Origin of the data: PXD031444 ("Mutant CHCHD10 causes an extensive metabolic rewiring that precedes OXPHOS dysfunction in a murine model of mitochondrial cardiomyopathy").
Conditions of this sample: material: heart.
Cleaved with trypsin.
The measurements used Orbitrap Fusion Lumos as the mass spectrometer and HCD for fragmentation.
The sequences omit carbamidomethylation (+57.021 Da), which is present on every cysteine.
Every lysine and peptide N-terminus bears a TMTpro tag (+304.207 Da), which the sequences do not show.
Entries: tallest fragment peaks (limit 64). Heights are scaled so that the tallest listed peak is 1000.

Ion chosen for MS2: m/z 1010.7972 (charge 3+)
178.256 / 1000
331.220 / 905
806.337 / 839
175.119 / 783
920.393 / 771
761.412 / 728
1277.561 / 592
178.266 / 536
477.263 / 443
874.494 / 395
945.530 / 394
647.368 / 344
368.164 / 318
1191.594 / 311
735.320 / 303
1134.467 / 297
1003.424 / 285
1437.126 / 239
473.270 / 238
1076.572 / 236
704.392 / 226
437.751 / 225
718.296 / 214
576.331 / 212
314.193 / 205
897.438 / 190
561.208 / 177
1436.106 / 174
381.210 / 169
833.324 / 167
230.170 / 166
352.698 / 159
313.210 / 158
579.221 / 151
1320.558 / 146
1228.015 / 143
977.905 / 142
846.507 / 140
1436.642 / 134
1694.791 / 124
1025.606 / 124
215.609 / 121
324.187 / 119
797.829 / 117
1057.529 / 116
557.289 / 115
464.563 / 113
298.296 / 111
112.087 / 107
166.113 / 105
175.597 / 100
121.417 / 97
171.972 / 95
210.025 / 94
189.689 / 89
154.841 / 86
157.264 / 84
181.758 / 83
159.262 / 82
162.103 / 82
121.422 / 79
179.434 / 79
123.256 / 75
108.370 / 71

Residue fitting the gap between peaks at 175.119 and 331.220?
The gap is 156.101, which matches arginine (R), residue mass 156.101.

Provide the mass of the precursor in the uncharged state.
With 1.00728 as the proton mass, (m/z − 1.00728) × 3 = 3029.370 Da.

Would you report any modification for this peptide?
No modifications to list.

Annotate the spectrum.
112.087 immonium R-NH3
166.113 y2^2
175.119 y1
313.210 y2-H2O
314.193 y2-NH3
331.220 y2
368.164 y5^2
477.263 b2
561.208 int. CEDR
576.331 b3
647.368 b4
704.392 b5
718.296 y5-NH3
735.320 y5
761.412 b6
797.829 y13-NH3^2
806.337 y13^2
833.324 y6-NH3
874.494 b7
920.393 y15^2
945.530 b8
977.905 y16^2
1003.424 y8-NH3
1076.572 b9
1134.467 y9-NH3
1191.594 b10
1277.561 y23^2
1320.558 y11-NH3

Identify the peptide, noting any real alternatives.
GDVAGGLAMDIDNCSVMAVDCEDRR - 0.99

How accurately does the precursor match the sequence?
The error is +2.0 ppm, given a calculated m/z of 1010.7951.